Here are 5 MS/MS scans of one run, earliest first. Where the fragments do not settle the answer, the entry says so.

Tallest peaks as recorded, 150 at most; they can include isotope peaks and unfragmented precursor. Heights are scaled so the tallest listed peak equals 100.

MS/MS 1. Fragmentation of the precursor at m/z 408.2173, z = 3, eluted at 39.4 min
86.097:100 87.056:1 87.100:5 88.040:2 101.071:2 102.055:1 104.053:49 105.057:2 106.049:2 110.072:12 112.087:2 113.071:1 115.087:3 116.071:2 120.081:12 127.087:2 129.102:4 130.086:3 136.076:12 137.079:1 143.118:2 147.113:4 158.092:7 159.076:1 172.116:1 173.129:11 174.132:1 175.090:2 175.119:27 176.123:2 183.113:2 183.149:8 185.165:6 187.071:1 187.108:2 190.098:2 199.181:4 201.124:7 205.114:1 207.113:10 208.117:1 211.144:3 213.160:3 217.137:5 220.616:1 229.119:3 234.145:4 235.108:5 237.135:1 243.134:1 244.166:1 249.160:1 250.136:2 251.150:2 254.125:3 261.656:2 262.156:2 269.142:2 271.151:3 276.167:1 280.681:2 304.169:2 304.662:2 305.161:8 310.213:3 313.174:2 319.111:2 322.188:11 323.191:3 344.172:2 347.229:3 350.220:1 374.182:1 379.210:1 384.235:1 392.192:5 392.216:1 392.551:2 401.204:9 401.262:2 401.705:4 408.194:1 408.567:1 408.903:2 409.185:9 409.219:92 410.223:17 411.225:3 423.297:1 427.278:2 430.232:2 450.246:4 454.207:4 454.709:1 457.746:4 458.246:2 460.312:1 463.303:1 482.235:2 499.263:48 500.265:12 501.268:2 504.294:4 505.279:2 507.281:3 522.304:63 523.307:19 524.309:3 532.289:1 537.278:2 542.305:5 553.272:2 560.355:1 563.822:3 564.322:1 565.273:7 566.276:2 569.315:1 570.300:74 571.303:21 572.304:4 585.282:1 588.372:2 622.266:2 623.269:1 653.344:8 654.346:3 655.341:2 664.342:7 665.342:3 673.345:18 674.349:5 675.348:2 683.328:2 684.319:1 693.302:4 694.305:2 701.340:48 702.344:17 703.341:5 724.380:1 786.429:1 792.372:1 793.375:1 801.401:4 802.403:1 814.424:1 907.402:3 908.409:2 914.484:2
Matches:
* NRLDAMISFR (prob. 0.99)
Modifications: none; Error: +1.0 ppm; Residues the ladder does not order: N1-R2
Identified fragments: immonium L/I 86.097, a1 87.056, immonium L/I isotope 87.100, immonium D 88.040, immonium M 104.053, immonium M isotope 105.057, immonium R-NH3 112.087, immonium F 120.081, y1-NH3 158.092, int DA-CO 159.076, int IS-CO 173.129, int IS-CO isotope 174.132, y1 175.119, y1 isotope 176.123, int IS-H2O 183.113, int DA 187.071, int IS 201.124, y3(2+) 205.114, int SF-CO 207.113, int SF-CO isotope 208.117, int LD 229.119, int SF 235.108, b4(2+) 250.136, b2-NH3 254.125, y4(2+) 261.656, b2 271.151, y2-NH3 305.161, y2 322.188, y2 isotope 323.191, b3 384.235, y3-NH3 392.192, b4-NH3 482.235, b4 499.263, b4 isotope 500.265, b4 2nd isotope 501.268, y4-H2O 504.294, y4-NH3 505.279, y4 522.304, y4 isotope 523.307, y4 2nd isotope 524.309, a5 542.305, b5-NH3 553.272, b5 570.300, b5 isotope 571.303, b5 2nd isotope 572.304, y5 653.344, y5 isotope 654.346, a6 673.345, a6 isotope 674.349, a6 2nd isotope 675.348, b6-H2O 683.328, b6-NH3 684.319, b6 701.340, b6 isotope 702.344, b6 2nd isotope 703.341, y6 724.380, a7 786.429, b7 814.424

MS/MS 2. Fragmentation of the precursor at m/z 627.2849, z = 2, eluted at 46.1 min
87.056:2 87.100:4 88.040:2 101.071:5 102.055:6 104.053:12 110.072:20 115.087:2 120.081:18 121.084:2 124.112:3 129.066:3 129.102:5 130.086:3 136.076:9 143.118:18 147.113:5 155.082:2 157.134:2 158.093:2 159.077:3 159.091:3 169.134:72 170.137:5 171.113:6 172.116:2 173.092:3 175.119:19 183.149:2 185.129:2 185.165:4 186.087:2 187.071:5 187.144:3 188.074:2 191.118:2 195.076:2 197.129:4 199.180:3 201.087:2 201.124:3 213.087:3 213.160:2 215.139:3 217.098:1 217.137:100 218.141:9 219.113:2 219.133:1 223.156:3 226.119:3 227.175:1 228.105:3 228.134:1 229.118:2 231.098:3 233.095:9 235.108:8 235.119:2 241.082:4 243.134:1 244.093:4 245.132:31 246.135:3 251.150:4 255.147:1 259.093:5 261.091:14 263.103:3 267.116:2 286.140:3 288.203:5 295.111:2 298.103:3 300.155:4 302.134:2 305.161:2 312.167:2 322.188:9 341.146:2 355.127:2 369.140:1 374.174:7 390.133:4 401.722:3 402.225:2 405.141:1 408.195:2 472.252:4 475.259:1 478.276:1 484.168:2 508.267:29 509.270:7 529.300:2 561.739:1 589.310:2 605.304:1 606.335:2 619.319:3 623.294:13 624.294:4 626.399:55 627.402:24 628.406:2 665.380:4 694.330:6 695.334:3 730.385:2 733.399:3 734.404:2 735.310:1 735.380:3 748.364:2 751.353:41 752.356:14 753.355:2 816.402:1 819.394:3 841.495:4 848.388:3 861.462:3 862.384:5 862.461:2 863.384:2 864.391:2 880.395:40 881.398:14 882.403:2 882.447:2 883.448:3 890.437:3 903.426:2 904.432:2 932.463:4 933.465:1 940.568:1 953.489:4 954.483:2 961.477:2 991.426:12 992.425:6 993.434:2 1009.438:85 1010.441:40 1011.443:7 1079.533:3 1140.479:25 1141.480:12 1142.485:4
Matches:
* IMEEGADWFR (prob. 0.99)
Modifications: none; Error: +0.5 ppm; Residues the ladder does not order: none
Identified fragments: immonium D 88.040, int GA-CO 101.071, immonium E 102.055, immonium M 104.053, immonium F 120.081, immonium F isotope 121.084, int GA 129.066, y1-NH3 158.093, int EG-CO 159.077, immonium W 159.091, y1 175.119, int EG 187.071, a2 217.137, a2 isotope 218.141, int EE-CO 231.098, int ME-CO 233.095, int EE-H2O 241.082, int GAD 244.093, b2 245.132, b2 isotope 246.135, int EE 259.093, int ME 261.091, y2-NH3 305.161, y2 322.188, b3 374.174, int MEE 390.133, y3 508.267, y3 isotope 509.270, y9-H2O(2+) 561.739, y4 623.294, y4 isotope 624.294, y5 694.330, y5 isotope 695.334, y6 751.353, y6 isotope 752.356, y6 2nd isotope 753.355, y7-H2O 862.384, y7-H2O isotope 863.384, y7-H2O 2nd isotope 864.391, y7 880.395, y7 isotope 881.398, y7 2nd isotope 882.403, y8-H2O 991.426, y8-H2O isotope 992.425, y8-H2O 2nd isotope 993.434, y8 1009.438, y8 isotope 1010.441, y8 2nd isotope 1011.443, y9 1140.479, y9 isotope 1141.480, y9 2nd isotope 1142.485

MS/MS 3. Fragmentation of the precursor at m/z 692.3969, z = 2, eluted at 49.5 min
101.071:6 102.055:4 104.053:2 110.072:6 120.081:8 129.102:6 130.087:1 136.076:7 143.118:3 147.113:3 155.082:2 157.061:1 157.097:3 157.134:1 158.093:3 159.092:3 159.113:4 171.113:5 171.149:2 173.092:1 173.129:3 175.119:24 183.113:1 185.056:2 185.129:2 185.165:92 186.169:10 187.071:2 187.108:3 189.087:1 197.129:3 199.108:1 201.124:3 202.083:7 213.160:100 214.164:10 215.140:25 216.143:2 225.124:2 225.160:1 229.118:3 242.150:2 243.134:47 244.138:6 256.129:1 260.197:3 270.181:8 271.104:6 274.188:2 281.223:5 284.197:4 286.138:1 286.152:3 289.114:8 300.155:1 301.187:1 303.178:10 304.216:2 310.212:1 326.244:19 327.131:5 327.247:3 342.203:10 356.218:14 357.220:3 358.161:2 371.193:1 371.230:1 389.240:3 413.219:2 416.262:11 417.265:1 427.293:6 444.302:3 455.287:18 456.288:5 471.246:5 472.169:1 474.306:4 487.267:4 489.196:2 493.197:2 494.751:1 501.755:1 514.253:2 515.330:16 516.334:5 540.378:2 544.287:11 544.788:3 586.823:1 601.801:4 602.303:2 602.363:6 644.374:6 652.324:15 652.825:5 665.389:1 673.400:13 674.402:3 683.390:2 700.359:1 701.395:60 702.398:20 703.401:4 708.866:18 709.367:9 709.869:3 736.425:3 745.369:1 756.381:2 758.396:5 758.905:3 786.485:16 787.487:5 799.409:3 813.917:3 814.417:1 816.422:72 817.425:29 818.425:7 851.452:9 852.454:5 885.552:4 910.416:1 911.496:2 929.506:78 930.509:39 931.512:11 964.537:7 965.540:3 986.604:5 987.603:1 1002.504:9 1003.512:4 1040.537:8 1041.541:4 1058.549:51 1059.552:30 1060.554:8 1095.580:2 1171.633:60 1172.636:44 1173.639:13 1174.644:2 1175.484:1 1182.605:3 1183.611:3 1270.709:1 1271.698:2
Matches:
* LVLELDGEVIQR (prob. 0.99)
Modifications: none; Error: +1.7 ppm; Residues the ladder does not order: none
Identified fragments: immonium Q 101.071, immonium E 102.055, y1-NH3 158.093, y1 175.119, a2 185.165, a2 isotope 186.169, int GE 187.071, int LD-CO 201.124, b2 213.160, b2 isotope 214.164, int LE-CO 215.140, int LE-CO isotope 216.143, int LE-H2O 225.124, int LD 229.118, int IQ 242.150, int LE 243.134, int LE isotope 244.138, int LDG 286.138, y2-NH3 286.152, y2 303.178, b3 326.244, b3 isotope 327.247, int VLE 342.203, int LEL 356.218, int LEL isotope 357.220, int ELD 358.161, y3 416.262, y3 isotope 417.265, a4 427.293, b4 455.287, b4 isotope 456.288, int LELD 471.246, y4 515.330, y4 isotope 516.334, y5 644.374, b6-H2O 665.389, y6 701.395, y6 isotope 702.398, y6 2nd isotope 703.401, y7 816.422, y7 isotope 817.425, y7 2nd isotope 818.425, b8-H2O 851.452, b8-H2O isotope 852.454, y8-H2O 911.496, y8 929.506, y8 isotope 930.509, y8 2nd isotope 931.512, y9-H2O 1040.537, y9-H2O isotope 1041.541, y9 1058.549, y9 isotope 1059.552, y9 2nd isotope 1060.554, y10 1171.633, y10 isotope 1172.636, y10 2nd isotope 1173.639, y10 3rd isotope 1174.644, y11 1270.709

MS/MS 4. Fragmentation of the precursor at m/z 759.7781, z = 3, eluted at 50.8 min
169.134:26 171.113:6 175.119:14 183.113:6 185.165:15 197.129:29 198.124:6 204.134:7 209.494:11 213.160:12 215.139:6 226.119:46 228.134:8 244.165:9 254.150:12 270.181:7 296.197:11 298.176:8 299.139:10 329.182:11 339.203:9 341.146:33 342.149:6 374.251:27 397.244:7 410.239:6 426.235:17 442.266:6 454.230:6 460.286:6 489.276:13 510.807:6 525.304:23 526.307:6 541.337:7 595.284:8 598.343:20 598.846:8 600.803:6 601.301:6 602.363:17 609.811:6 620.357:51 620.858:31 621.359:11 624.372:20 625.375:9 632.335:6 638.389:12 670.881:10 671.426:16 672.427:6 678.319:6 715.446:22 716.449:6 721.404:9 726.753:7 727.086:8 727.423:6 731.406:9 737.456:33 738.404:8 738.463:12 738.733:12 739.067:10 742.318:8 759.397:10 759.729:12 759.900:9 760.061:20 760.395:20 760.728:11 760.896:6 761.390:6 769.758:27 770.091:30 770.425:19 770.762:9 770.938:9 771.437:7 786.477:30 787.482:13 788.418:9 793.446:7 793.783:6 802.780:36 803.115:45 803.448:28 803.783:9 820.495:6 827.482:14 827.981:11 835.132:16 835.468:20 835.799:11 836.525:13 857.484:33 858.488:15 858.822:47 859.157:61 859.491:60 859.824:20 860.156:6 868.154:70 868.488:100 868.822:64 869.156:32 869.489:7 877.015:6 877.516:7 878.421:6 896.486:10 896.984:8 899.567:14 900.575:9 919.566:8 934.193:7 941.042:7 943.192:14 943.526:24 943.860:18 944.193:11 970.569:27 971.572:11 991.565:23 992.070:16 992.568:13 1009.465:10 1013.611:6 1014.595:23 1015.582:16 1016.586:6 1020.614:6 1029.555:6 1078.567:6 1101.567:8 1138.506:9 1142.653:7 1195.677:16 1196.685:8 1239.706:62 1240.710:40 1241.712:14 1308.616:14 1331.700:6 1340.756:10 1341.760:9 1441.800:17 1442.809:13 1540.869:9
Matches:
* VPVTGAVIVTTPQDIALLDARK (prob. 0.99)
Modifications: none; Error: +0.9 ppm; Residues the ladder does not order: G5-A6, A20-K22
Identified fragments: a2 169.134, b2 197.129, int GAV 228.134, b3 296.197, int PVT 298.176, int VTGA 329.182, int PQD 341.146, int PQD isotope 342.149, y3 374.251, b4 397.244, int PVTGA 426.235, int PQDI 454.230, y4 489.276, b6 525.304, b6 isotope 526.307, y5 602.363, y11(2+) 620.357, y11(2+) isotope 620.858, y11(2+) 2nd isotope 621.359, b7 624.372, b7 isotope 625.375, y12(2+) 670.881, y6 715.446, y6 isotope 716.449, y13(2+) 721.404, y21(3+) 726.753, y21(3+) isotope 727.086, y21(3+) 2nd isotope 727.423, b8 737.456, b8 isotope 738.463, y14(2+) 770.938, y14(2+) isotope 771.437, y7 786.477, y7 isotope 787.482, y15(2+) 827.482, y15(2+) isotope 827.981, b9 836.525, y16(2+) 877.015, y16(2+) isotope 877.516, y8 899.567, y8 isotope 900.575, b10-H2O 919.566, y18(2+) 941.042, y19(2+) 991.565, y19(2+) isotope 992.070, y19(2+) 2nd isotope 992.568, y9 1014.595, b11-H2O 1020.614, y10 1142.653, y11 1239.706, y11 isotope 1240.710, y11 2nd isotope 1241.712, y12 1340.756, y12 isotope 1341.760, y13 1441.800, y13 isotope 1442.809, y14 1540.869

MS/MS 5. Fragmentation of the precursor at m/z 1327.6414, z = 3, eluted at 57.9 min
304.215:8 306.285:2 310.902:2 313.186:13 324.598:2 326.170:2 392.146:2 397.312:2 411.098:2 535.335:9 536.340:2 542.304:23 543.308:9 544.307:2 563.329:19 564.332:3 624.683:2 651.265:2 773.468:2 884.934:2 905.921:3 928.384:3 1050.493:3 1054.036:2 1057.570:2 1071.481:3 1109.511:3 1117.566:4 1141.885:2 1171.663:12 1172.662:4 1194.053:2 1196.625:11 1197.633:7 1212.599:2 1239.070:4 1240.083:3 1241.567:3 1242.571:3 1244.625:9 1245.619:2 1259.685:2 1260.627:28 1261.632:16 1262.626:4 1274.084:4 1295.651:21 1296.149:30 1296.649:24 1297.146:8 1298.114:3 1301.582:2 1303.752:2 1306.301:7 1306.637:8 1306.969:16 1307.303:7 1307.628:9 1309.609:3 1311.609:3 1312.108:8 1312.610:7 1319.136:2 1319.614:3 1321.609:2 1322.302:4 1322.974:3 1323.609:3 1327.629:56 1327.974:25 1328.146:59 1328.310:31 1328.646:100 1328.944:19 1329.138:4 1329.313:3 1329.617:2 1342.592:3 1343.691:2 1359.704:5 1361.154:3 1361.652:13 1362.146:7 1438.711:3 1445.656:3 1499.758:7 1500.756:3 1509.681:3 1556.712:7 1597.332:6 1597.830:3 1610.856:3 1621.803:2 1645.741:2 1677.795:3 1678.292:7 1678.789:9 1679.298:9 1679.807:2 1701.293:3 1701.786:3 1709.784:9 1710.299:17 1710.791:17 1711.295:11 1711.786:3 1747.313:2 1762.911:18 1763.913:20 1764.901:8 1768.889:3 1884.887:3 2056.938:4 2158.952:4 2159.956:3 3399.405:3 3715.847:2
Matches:
* AIQLHPLVC[+57.0215]AAFNADFDGDQMAVHVPLSLEAQM[+15.9949]EAR (prob. 0.60)
Identified fragments: b3 313.186, a5 535.335, a5 isotope 536.340, b5 563.329, b5 isotope 564.332, b7 773.468, b16(2+) 884.934, y9 1050.493, y11-CH4SO 1196.625, y11-CH4SO isotope 1197.633, y11 1260.627, y11 isotope 1261.632, y11 2nd isotope 1262.626, precursor-CH4SO(3+) 1306.301, precursor-CH4SO(3+) isotope 1306.637, precursor-CH4SO(3+) 2nd isotope 1306.969, precursor-CH4SO(3+) 3rd isotope 1307.303, b24(2+) 1311.609, b24(2+) isotope 1312.108, b24(2+) 2nd isotope 1312.610, y24-H2O(2+) 1321.609, y12 1359.704, b25(2+) 1361.154, b15 1621.803, y31-CH4SO(2+) 1677.795, y31-CH4SO(2+) isotope 1678.292, y31-CH4SO(2+) 2nd isotope 1678.789, y31-CH4SO(2+) 3rd isotope 1679.298, y31-NH3(2+) 1701.293, y31-NH3(2+) isotope 1701.786, y31(2+) 1709.784, y31(2+) isotope 1710.299, y31(2+) 2nd isotope 1710.791, y31(2+) 3rd isotope 1711.295, b16 1768.889

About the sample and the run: Sample: Cupriavidus necator H16. The study asks how the chemolithoautotroph Cupriavidus necator H16 allocates its proteome across growth conditions. Cells were grown in chemostats limited by fructose, formate, succinate or ammonium, with the dilution (growth) rate raised stepwise from 0.05 to 0.25 per hour. Steady-state proteomes were quantified label-free and used to constrain a resource balance analysis model. The protease used was trypsin. MS instrument: Q Exactive HF | fragmentation: HCD.